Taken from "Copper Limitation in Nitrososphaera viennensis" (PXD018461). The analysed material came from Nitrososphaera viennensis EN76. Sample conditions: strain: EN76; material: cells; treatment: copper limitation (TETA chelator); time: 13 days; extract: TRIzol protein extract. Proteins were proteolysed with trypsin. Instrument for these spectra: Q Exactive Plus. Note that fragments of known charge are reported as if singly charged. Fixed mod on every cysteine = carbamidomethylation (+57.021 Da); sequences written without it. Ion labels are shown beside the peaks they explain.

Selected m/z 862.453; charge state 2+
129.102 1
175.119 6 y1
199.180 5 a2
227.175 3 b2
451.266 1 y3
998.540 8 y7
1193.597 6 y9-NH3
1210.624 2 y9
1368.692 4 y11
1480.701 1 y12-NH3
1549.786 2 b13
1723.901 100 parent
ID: LIESAPDVYREYLR
Match confidence: 90%
Molecular formula: C78H122N20O24; Explained intensity: 99%; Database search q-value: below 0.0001; Precursor neutral mass: 1722.891 Da